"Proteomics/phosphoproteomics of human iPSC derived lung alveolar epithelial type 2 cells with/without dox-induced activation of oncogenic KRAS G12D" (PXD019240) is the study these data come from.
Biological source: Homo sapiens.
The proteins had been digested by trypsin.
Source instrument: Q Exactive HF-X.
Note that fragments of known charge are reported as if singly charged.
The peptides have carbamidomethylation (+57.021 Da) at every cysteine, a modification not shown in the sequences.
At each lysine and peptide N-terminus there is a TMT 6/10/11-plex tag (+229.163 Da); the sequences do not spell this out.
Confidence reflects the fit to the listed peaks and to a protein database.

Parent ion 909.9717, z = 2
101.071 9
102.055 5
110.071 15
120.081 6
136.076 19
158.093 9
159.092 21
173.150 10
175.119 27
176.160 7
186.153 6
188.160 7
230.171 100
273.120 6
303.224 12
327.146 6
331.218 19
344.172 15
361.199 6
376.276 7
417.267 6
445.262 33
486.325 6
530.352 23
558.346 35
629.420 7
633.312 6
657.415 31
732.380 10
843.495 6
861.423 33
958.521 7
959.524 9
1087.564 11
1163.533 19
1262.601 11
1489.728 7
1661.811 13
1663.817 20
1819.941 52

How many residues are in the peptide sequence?
Length: 13 residues.

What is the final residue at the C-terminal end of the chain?
R (arginine).

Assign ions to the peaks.
101.071 -> imm(Q), 102.055 -> imm(E), 158.093 -> y1-NH3, 159.092 -> imm(W), 175.119 -> y1, 230.171 -> whole tag, 273.120 -> int. SGQ, 303.224 -> a1, 331.218 -> b1, 344.172 -> y2-NH3, 361.199 -> y2, 417.267 -> a2, 445.262 -> b2, 530.352 -> a3, 558.346 -> b3, 629.420 -> a4, 633.312 -> y5, 657.415 -> b4, 732.380 -> y6, 843.495 -> b5, 861.423 -> y7, 958.521 -> b6, 1087.564 -> b7

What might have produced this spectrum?
TNLVWDEVSGQWR
ID confidence: secure, 99%